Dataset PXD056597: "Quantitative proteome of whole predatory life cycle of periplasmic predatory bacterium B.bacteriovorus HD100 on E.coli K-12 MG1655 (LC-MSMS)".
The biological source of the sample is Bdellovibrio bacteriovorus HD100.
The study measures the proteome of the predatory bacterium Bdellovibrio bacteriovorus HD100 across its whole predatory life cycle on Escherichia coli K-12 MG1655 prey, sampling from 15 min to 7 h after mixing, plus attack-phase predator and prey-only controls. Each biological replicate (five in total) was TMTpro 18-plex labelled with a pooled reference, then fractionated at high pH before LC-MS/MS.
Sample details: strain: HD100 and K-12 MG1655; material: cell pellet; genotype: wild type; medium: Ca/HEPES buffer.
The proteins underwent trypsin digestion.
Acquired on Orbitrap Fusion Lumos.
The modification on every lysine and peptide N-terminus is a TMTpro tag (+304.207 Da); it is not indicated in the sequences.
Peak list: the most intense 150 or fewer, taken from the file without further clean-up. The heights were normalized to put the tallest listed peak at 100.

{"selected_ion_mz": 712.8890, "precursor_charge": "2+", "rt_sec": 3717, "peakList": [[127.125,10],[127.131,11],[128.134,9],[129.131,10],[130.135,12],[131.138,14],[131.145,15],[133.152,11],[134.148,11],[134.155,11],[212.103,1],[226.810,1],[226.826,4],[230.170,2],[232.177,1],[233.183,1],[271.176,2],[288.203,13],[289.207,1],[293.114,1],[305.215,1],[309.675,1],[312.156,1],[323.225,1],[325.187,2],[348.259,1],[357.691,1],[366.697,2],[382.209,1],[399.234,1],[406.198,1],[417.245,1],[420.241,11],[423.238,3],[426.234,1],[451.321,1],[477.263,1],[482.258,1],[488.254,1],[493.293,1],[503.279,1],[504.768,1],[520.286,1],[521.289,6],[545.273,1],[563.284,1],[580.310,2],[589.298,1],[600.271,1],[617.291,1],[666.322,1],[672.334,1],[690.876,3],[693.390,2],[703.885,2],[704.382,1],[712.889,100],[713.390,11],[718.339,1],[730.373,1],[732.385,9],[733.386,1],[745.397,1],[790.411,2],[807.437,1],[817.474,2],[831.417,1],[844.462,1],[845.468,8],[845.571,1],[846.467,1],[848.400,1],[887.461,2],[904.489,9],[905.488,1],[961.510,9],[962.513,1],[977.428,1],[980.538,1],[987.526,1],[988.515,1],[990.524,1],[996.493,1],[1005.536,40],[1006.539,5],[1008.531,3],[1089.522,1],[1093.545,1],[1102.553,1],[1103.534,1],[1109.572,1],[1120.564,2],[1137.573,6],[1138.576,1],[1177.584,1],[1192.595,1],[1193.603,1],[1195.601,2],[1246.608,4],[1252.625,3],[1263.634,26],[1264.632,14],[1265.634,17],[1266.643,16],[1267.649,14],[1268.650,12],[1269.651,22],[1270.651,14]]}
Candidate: DTPNLYELR (99%)
Chemical formula: C57[13C]7H102N14[15N]2O20
Theoretical neutral mass: 1423.7632 Da
Backbone bonds with an ion: 7 of 8
Protein: Probable O-linked GlcNAc transferase (Bd3840, Q6MGT2)
Residues: 254-262
Neutral mass: 1423.763 Da
Order taken from the database: L8-R9
Peak identities:
reporter: 127.125
reporter: 127.131
reporter: 128.134
reporter: 129.131
reporter: 130.135
reporter: 131.138
reporter: 131.145
reporter: 133.152
reporter: 134.148
reporter: 134.155
PN internal: 212.103
y2-17: 271.176
y2: 288.203
y2 13C: 289.207
YE internal: 293.114
tag ion: 305.215
PNL internal: 325.187
y3-18: 399.234
LYE internal: 406.198
y3: 417.245
b1: 420.241
TPNL internal: 426.234
PNLY internal: 488.254
a2: 493.293
b2: 521.289
y4-17: 563.284
y4: 580.310
PNLYE internal: 617.291
y5: 693.390
parent-18^2+: 703.885
parent-18^2+ 13C: 704.382
parent^2+: 712.889
parent^2+ 13C: 713.390
PNLYEL internal: 730.373
b4: 732.385
b4 13C: 733.386
y6-17: 790.411
y6: 807.437
a5: 817.474
b5: 845.468
b5 13C: 846.467
y7-17: 887.461
y7: 904.489
y7 13C: 905.488
a6: 980.538
y8-18: 987.526
y8-17: 988.515
b6-18: 990.524
y8: 1005.536
y8 13C: 1006.539
b6: 1008.531
a7: 1109.572
b7: 1137.573
b7 13C: 1138.576